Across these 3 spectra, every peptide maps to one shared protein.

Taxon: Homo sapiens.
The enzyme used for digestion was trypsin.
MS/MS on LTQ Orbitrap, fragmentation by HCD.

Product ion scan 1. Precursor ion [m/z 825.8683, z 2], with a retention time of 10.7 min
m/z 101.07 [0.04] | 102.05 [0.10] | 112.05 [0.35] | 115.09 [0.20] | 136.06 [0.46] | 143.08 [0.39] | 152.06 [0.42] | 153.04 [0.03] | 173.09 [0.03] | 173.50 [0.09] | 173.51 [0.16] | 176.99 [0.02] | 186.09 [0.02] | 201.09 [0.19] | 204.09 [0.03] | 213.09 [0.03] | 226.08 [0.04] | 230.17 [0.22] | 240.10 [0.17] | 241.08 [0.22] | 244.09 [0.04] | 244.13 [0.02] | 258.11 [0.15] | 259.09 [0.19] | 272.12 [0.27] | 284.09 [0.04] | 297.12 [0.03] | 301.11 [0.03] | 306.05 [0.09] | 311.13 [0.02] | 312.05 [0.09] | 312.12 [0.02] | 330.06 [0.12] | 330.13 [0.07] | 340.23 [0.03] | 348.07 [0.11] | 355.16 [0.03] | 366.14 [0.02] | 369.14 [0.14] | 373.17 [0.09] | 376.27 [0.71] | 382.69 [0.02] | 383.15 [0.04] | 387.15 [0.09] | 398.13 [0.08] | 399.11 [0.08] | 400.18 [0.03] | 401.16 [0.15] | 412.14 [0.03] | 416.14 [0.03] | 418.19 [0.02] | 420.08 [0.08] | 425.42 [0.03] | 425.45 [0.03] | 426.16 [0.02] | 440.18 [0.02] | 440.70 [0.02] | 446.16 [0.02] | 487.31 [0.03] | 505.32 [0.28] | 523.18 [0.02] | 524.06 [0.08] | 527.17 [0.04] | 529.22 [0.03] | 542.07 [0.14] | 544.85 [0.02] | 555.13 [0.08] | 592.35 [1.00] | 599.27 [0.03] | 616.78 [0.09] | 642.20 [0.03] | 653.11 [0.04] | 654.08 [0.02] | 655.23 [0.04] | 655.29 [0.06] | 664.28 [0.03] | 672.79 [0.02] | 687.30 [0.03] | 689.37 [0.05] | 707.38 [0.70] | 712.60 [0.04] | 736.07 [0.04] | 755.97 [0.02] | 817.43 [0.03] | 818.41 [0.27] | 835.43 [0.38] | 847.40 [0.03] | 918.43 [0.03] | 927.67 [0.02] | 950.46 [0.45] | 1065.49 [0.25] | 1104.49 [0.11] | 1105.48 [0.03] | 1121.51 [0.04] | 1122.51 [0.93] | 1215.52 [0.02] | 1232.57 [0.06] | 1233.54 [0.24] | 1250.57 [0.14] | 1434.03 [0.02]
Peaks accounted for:
101.07: immonium Q
102.05: immonium E
115.09: a2
143.08: b2
173.09: AE-CO internal
186.09: QG internal
201.09: AE internal
230.17: cleaved tag
240.10: EQ-H2O internal
241.08: EE-H2O internal
244.09: DQ internal
244.13: a3
258.11: EQ internal
259.09: EE internal
272.12: b3
301.11: QGD internal
312.12: AEE-H2O internal
330.13: AEE internal
369.14: EEQ-H2O internal
373.17: a4
376.27: y1
383.15: b4-H2O
387.15: EEQ internal
401.16: b4
416.14: QGDD internal
487.31: y2-H2O
505.32: y2
529.22: b5
592.35: y3
616.78: y9-H2O^2+
689.37: y4-H2O
707.38: y4
817.43: y5-H2O
818.41: y5-NH3
835.43: y5
950.46: y6
1065.49: y7
1104.49: y8-H2O
1105.48: y8-NH3
1122.51: y8
1233.54: y9-NH3
1250.57: y9
Proposed peptides:
1. AAEEQGDDQDSEK[TMT6plex], very high, 99%

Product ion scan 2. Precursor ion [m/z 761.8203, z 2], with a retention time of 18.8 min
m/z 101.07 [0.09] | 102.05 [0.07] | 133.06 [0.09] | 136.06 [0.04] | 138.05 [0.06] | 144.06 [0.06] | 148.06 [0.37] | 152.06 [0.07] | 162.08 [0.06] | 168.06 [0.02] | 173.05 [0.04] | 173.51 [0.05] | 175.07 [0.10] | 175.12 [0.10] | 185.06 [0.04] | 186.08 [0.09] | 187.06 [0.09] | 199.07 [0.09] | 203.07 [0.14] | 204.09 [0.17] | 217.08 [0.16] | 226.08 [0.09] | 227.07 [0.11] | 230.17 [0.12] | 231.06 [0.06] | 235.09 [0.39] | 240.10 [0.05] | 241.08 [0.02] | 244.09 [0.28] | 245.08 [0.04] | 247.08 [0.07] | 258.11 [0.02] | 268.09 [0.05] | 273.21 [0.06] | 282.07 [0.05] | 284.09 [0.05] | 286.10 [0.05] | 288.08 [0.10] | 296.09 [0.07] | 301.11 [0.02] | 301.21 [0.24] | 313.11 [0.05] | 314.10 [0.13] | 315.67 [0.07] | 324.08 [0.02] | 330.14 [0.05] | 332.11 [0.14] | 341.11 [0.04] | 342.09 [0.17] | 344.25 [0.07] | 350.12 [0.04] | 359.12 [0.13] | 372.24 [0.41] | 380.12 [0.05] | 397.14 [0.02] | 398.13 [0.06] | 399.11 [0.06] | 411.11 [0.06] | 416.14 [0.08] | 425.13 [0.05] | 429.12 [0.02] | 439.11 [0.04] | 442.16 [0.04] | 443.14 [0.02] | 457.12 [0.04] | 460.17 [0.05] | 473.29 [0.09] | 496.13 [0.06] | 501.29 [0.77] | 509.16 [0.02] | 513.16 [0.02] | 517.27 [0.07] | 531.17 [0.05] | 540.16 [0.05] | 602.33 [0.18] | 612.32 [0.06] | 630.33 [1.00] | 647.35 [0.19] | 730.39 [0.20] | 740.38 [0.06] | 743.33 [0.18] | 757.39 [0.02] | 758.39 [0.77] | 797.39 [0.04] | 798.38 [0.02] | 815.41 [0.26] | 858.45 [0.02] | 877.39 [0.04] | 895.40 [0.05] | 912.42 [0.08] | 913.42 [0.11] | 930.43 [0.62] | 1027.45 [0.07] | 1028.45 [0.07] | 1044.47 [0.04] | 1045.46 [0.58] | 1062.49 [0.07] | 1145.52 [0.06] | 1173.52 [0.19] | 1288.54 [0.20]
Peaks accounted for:
101.07: immonium Q
102.05: immonium E
148.06: y1
173.05: GD internal
175.07: DS-CO internal
185.06: DS-H2O internal
203.07: DS internal
217.08: y2-H2O
230.17: cleaved tag
231.06: DD internal
235.09: y2
240.10: EQ-H2O internal
244.09: DQ internal
258.11: EQ internal
273.21: a1
288.08: GDD internal
301.11: QGD internal
301.21: b1
332.11: y3-H2O
344.25: a2
350.12: y3
359.12: DDQ internal
372.24: b2
416.14: QGDD internal
460.17: y4-H2O
473.29: a3
501.29: b3
602.33: a4
612.32: b4-H2O
630.33: b4
730.39: a5
740.38: b5-H2O
758.39: b5
797.39: b6-H2O
798.38: b6-NH3
815.41: b6
912.42: b7-H2O
913.42: b7-NH3
930.43: b7
1027.45: b8-H2O
1028.45: b8-H2O isotope
1045.46: b8
1145.52: a9
1173.52: b9
1288.54: b10
Proposed peptides:
1. [TMT6plex]-AAEEQGDDQDSE, very high, 99%

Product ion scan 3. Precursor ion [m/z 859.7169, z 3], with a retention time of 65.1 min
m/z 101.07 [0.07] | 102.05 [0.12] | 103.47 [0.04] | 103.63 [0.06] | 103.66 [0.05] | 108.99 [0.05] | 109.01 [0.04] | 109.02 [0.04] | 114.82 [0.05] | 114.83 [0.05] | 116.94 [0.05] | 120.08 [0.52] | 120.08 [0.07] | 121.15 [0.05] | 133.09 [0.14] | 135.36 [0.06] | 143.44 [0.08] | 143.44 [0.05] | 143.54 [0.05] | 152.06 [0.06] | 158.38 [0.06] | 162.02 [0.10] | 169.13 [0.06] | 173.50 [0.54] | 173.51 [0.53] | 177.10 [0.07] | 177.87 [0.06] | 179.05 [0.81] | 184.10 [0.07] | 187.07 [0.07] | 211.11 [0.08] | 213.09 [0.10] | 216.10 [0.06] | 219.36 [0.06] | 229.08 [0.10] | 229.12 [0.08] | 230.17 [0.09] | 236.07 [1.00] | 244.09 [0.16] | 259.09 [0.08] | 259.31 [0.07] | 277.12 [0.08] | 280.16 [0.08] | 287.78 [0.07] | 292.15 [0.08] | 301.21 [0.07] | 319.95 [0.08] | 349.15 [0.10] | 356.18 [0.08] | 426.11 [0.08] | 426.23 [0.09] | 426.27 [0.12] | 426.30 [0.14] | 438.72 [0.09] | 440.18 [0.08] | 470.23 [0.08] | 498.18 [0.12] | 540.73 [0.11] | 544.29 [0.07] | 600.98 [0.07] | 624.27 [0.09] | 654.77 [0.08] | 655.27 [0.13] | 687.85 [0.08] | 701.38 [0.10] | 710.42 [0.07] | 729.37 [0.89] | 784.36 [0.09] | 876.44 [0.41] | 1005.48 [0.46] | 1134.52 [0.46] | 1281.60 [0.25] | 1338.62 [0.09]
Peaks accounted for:
101.07: immonium Q
102.05: immonium E
120.08: immonium F
179.05: y1
187.07: GE internal
216.10: EN-CO internal
230.17: cleaved tag
236.07: y2
244.09: EN internal
259.09: EE internal
277.12: FE internal
301.21: b1
349.15: y3
544.29: b3
701.38: a5
729.37: b5
876.44: b6
1005.48: b7
1134.52: b8
1281.60: b9
1338.62: b10
Proposed peptides:
1. [TMT6plex]-AENGQFEEFGQTFGENDVIGC[Carbamidomethyl], very high, 99%

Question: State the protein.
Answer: Heterogeneous nuclear ribonucleoprotein U-like protein 2 (HNRNPUL2, Q1KMD3).

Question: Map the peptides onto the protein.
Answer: AAEEQGDDQDSE (175-186), AAEEQGDDQDSEK (175-187), AENGQFEEFGQTFGENDVIGC (343-363).

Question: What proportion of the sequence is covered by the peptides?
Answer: Residues covered: 34; residues in the protein: 747; coverage: 5%.